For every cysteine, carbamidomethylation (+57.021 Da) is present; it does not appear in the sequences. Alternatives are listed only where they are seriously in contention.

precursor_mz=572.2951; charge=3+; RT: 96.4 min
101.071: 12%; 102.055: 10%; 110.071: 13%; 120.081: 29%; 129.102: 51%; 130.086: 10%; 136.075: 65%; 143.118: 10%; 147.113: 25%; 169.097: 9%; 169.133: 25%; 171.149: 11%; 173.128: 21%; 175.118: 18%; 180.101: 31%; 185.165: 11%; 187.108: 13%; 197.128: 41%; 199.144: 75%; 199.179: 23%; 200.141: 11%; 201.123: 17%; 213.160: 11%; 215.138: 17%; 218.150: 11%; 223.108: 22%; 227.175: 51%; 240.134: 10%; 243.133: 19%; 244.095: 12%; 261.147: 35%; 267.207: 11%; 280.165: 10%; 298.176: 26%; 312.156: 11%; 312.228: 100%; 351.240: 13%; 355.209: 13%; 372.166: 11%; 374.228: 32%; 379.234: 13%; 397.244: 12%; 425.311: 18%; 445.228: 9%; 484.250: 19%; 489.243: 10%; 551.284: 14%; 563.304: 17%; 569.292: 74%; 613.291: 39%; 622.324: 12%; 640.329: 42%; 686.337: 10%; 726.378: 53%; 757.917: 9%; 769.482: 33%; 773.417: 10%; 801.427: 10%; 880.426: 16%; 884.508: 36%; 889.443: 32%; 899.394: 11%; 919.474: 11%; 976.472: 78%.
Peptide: HNPKYVDACSIVGVR
Confidence in the match: 0.55
Observed mass: 1713.863 Da
Explained peaks:
- y1 +R, 175.118
- y9, 976.472
- b5, 640.329
- b5-NH3++, 312.156
- H immonium, 110.071
- Y immonium, 136.075

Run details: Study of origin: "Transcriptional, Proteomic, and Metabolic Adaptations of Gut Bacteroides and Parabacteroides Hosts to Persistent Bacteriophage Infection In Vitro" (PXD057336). Proteins were cut into peptides with trypsin. Instrument: Orbitrap Exploris 480, HCD.